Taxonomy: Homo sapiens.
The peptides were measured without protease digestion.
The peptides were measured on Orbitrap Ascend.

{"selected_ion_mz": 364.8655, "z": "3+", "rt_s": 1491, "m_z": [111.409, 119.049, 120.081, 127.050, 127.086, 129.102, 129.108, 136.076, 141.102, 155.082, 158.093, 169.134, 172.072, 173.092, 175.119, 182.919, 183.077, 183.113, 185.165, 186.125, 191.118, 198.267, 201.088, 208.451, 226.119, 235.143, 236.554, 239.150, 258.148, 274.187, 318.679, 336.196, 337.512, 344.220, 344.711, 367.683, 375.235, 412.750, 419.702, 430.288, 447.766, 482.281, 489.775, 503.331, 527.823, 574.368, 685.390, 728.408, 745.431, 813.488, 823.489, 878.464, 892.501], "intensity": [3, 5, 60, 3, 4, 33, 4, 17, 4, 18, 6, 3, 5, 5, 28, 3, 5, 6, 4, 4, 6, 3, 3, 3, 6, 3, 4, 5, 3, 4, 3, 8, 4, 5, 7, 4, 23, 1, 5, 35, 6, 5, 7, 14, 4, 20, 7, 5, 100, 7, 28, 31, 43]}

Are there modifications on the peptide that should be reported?
No modification to report.

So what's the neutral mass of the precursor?
By the relation M = (m/z − 1.00728) × 3, M is 1091.575 Da.

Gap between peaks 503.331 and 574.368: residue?
Observed 71.037, residue mass 71.037, matched to alanine (A).

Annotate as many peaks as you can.
175.119 is y1 +R, 274.187 is y2 +V, 375.235 is y3 +T, 503.331 is y4 +K, 574.368 is y5 +A, 344.711 is y6 2+ +N, 745.431 is y7 +G, 892.501 is y8 +F, 201.088 is b2 +EA, 158.093 is y1-NH3, 336.196 is y6-NH3 2+, 728.408 is y7-NH3, 183.077 is b2-H2O, 173.092 is a2, 172.072 is int. GN, 120.081 is imm(F)

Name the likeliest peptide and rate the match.
EAFGNAKTVR
Conf.: 99%

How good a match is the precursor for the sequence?
That is an error of +2.1 ppm, since the calculated m/z is 364.8647.

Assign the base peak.
Peak m/z 745.431 -> y7: the last 7 residues (GNAKTVR), charge 1+.

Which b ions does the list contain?
b2.